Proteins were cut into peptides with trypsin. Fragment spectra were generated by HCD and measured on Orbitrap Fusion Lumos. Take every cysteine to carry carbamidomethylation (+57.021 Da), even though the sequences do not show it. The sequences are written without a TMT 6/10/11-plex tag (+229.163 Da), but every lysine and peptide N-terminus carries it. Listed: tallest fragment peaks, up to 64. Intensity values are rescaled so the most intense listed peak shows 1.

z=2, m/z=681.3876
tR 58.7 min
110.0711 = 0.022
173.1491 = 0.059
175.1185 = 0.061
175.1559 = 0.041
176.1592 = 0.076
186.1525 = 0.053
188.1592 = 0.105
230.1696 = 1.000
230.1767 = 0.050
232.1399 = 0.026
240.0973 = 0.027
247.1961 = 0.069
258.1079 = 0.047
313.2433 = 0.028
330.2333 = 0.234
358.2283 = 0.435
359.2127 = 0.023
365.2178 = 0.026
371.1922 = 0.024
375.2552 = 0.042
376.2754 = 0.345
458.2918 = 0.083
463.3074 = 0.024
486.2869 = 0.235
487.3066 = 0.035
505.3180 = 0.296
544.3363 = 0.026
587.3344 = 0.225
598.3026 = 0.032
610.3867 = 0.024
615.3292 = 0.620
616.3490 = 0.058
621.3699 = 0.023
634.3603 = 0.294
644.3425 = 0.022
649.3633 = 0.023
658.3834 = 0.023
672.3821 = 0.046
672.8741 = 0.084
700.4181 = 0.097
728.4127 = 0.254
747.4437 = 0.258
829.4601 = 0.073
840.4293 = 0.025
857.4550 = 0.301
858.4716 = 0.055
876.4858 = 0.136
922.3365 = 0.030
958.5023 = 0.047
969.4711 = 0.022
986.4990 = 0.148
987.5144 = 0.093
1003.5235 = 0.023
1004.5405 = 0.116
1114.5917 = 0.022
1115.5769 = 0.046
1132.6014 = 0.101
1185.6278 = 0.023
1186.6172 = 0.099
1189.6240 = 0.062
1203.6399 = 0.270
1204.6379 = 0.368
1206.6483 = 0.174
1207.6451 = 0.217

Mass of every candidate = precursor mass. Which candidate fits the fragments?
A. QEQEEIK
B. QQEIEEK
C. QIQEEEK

B
b and y ions that find a matching peak: 6 for A, 12 for B and 8 for C.

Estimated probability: 99%
Ions assigned:
376.28 → y1
505.32 → y2
634.36 → y3
747.44 → y4
876.49 → y5
1004.54 → y6
358.23 → b1
486.29 → b2
615.33 → b3
728.41 → b4
857.46 → b5
986.50 → b6
487.31 → y2-H2O
616.35 → y3-H2O
365.22 → y4-H2O 2+
858.47 → y5-H2O
987.51 → y6-NH3
598.30 → b3-NH3
840.43 → b5-NH3
969.47 → b6-NH3
330.23 → a1
458.29 → a2
587.33 → a3
700.42 → a4
829.46 → a5
958.50 → a6
672.38 → precursor-H2O 2+
672.87 → precursor-NH3 2+
240.10 → QE-H2O internal
258.11 → QE internal
371.19 → QEI internal
230.17 → tag ion